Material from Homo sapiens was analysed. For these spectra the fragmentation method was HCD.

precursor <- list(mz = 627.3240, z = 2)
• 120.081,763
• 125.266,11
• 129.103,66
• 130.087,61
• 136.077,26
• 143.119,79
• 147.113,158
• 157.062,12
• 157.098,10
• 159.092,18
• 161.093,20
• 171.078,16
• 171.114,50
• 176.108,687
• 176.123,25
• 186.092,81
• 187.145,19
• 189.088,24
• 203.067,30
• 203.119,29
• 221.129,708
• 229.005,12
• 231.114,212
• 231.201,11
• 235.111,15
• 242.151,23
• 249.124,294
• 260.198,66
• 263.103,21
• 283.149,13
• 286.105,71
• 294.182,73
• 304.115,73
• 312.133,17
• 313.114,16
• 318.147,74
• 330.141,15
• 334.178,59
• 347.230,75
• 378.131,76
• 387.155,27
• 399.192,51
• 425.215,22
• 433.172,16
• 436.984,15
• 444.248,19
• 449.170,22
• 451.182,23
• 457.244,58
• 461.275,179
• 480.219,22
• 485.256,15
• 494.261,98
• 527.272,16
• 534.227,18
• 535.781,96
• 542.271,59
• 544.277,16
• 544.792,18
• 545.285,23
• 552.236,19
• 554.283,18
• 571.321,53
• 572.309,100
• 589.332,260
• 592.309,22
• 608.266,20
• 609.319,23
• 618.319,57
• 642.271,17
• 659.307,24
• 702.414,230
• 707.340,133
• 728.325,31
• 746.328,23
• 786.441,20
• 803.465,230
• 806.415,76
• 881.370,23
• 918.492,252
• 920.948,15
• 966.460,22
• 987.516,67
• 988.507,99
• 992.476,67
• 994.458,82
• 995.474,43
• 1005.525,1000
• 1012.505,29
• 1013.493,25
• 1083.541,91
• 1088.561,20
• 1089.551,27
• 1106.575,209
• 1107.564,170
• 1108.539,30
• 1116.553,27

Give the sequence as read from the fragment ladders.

In neutral form, the 2+ precursor at m/z 627.3240 has a mass of 1252.633 Da.

Series: y; read from: C-terminus; start: water plus a proton (19.018):
y1 147.113: +128.095 = K
y2 260.198: +113.085 = L/I
y3 347.230: +87.032 = S
y4 461.275: +114.045 = N
y5 589.332: +128.057 = Q
y6 702.414: +113.082 = L/I
y7 803.465: +101.051 = T
y8 918.492: +115.027 = D
y9 1005.525: +87.033 = S
y10 1106.575: +101.050 = T
How far from the last y ion to MH+? 147.07 = F

The b series goes from the N-terminus, and its starting value is a proton (1.007):
b2 249.124: +248.117 = a gap that could be F + T
b4 451.182: +202.058 = a gap that could be A + M, or D + S
b5 552.236: +101.054 = T
b ion 994.458: +442.222 = an open gap
Between the last b ion and the whole peptide (MH+ - H2O): 241.17 = a gap that could be K + L/I

The match is FTSDTIQNSIK (calculated mass 1252.630 Da). Note that the steps do not separate L from I.

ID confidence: very strong
Fragment ions:
120.081 → imm(F)
129.103 → y1-H2O
130.087 → y1-NH3
147.113 → y1
161.093 → int TS-CO
171.078 → int TS-H2O
189.088 → int TS
203.067 → int SD
221.129 → a2
231.114 → b2-H2O
242.151 → int IQ
249.124 → b2
260.198 → y2
286.105 → int TSD-H2O
304.115 → int TSD
312.133 → int QNS-H2O
318.147 → b3-H2O
330.141 → int QNS
347.230 → y3
433.172 → b4-H2O
444.248 → y4-NH3
451.182 → b4
457.244 → int TIQN
461.275 → y4
494.261 → y9-H2O++
534.227 → b5-H2O
552.236 → b5
571.321 → y5-H2O
572.309 → y5-NH3
589.332 → y5
618.319 → precursor-H2O++
702.414 → y6
786.441 → y7-NH3
803.465 → y7
918.492 → y8
966.460 → a9
987.516 → y9-H2O
988.507 → y9-NH3
994.458 → b9
1005.525 → y9
1088.561 → y10-H2O
1089.551 → y10-NH3
1106.575 → y10